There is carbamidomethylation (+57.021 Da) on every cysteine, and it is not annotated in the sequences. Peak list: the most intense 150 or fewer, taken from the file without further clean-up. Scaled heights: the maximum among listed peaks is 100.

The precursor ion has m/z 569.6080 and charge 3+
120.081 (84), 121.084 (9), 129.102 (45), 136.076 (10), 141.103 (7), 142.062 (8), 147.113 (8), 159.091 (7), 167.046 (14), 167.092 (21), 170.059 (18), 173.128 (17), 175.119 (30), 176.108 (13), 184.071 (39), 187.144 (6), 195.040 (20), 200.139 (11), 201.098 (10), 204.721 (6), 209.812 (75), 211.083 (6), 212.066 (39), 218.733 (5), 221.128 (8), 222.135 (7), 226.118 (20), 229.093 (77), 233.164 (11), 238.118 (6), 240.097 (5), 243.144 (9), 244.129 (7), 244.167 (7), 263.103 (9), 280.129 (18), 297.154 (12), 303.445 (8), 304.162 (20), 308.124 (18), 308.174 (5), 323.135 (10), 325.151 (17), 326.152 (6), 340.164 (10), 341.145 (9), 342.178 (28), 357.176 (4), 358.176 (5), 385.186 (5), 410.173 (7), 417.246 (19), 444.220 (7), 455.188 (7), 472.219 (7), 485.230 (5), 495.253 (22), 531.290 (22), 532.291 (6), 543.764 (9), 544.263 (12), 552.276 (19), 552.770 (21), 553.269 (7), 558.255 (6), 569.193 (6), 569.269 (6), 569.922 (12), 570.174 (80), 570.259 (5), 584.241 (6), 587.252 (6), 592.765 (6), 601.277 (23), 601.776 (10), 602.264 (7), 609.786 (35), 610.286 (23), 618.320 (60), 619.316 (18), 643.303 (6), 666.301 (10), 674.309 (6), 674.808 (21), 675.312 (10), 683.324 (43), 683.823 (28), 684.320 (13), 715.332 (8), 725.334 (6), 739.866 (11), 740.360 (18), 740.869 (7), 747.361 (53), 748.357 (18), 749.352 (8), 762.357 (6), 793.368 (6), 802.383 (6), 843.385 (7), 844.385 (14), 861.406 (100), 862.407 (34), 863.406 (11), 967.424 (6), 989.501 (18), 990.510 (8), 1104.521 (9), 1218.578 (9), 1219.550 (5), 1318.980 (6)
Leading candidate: NNLFNN[+0.9840]KNESNLER - 0.65; else NNLFN[+0.9840]NKNESNLER - 0.30
Positional isomers that this scan does not fully resolve.
Observed mass: 1705.802 Da
Peak labels (top candidate): 120.081 Imm-F; 121.084 Imm-F iso1; 175.119 y1; 201.098 a2; 211.083 b2-H2O; 212.066 b2-NH3; 229.093 b2; 243.144 int(KN); 244.129 int(N[+0.9840]K); 304.162 y2; 325.151 b3-NH3; 326.152 b3-NH3 iso1; 342.178 b3; 357.176 int(NLE); 358.176 int(NN[+0.9840]K); 417.246 y3; 472.219 b4-NH3; 495.253 y8^2+; 531.290 y4; 532.291 y4 iso1; 543.764 y9-H2O^2+; 544.263 y9-H2O^2+ iso1; 552.770 y9^2+; 553.269 y9^2+ iso1; 609.786 y10^2+; 610.286 y10^2+ iso1; 618.320 y5; 619.316 y5 iso1; 674.808 y11-NH3^2+; 675.312 y11-NH3^2+ iso1; 683.324 y11^2+; 683.823 y11^2+ iso1; 684.320 y11^2+ iso2; 739.866 y12^2+; 740.360 y12^2+ iso1; 740.869 y12^2+ iso2; 747.361 y6; 748.357 y6 iso1; 749.352 y6 iso2; 844.385 y7-NH3; 861.406 y7; 862.407 y7 iso1; 863.406 y7 iso2; 989.501 y8; 990.510 y8 iso1; 1104.521 y9; 1218.578 y10

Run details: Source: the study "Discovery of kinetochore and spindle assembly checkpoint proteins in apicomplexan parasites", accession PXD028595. The sample material stems from Plasmodium berghei anka. The sample: strain: ANKA; extract: immunoprecipitation (on-bead digest). The experiment used Q Exactive HF as its mass spectrometer.